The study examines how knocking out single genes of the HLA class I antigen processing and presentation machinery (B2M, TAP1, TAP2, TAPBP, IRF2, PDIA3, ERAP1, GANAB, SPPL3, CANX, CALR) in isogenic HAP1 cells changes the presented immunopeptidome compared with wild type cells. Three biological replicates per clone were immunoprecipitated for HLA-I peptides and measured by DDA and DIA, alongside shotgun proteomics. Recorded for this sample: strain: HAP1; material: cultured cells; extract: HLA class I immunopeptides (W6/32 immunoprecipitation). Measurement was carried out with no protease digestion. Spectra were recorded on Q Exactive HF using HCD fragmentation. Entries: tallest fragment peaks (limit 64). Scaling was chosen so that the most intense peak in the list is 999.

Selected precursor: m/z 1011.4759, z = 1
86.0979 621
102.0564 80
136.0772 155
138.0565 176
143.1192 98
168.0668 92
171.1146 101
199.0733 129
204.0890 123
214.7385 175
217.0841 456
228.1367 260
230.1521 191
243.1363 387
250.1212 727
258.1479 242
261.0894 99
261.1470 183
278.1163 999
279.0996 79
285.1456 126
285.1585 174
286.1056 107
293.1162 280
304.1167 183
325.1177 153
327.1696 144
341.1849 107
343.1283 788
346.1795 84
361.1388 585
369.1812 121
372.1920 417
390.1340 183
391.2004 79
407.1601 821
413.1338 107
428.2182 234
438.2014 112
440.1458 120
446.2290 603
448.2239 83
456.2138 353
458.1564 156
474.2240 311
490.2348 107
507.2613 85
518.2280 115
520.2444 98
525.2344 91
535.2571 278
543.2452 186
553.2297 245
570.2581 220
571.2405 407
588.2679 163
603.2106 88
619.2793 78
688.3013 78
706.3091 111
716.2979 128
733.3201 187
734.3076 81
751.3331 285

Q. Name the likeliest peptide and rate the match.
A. SESGINYEI (99%)

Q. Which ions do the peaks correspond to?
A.
86.0979  L/I immonium
102.0564  E immonium
136.0772  Y immonium
217.0841  b2
243.1363  y2-H2O
258.1479  internal SGI
261.1470  y2
285.1585  internal GIN
304.1167  b3
343.1283  b4-H2O
361.1388  b4
372.1920  internal SGIN
391.2004  internal INY
407.1601  internal NYE
446.2290  a5
448.2239  internal GINY
456.2138  b5-H2O
474.2240  b5
520.2444  y4-H2O
570.2581  b6-H2O
571.2405  b6-NH3
588.2679  b6
733.3201  b7-H2O
734.3076  b7-NH3
751.3331  b7

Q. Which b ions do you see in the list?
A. b2, b3, b4, b5, b6 and b7.

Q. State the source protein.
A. Dolichol-phosphate mannosyltransferase subunit 1 (DPM1, O60762), residues 52 to 60.

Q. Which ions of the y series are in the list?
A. y2.

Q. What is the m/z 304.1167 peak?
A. You are looking at b3 at m/z 304.1167, which corresponds to the first 3 residues (SES), charge 1+.